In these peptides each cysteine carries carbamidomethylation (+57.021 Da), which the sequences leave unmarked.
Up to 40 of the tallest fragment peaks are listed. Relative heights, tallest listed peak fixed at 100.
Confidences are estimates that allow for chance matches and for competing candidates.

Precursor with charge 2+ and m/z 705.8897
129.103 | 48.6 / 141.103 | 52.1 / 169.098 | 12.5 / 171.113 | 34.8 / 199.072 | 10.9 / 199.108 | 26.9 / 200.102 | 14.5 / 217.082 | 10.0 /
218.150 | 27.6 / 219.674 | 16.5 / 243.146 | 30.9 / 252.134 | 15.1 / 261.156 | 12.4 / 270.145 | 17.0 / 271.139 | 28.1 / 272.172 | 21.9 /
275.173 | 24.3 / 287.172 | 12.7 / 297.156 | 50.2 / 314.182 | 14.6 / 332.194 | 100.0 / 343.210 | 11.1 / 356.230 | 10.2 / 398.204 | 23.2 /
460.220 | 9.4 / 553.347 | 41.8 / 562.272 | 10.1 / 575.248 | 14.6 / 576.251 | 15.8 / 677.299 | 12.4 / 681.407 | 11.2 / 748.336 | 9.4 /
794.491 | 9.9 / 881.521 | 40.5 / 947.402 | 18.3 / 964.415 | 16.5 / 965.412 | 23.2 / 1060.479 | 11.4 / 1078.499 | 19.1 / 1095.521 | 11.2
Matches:
- DTAK[GG]SLQPLAPR, probability 0.99
Modifications: a diglycine remnant of ubiquitin on K4
Elemental formula: C60H103N19O20
Calculated monoisotopic mass: 1409.7627 Da
Explained intensity: 17%
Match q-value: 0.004
Source protein: Major vault protein (MVP, Q14764)
Organism: Homo sapiens
Measured neutral mass: 1409.765 Da
Fragment matches: 199.072 is b2-H2O+; 217.082 is b2+; 272.172 is y2+; 343.210 is y3+; 553.347 is y5+; 681.407 is y6+; 794.491 is y7+; 881.521 is y8+

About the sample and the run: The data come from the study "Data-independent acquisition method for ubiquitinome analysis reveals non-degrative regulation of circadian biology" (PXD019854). Organism(s): Homo sapiens. Conditions of this sample: strain: U2OS; material: cells; treatment: MG132 (proteasome inhibitor); dose: 10 µM; time: 4 h; medium: DMEM with 10% fetal bovine serum; extract: diGly (K-ε-GG) antibody enrichment; fraction: pool P1. Digestion of the proteins employed trypsin. Instrument: Q Exactive (fragmentation by HCD).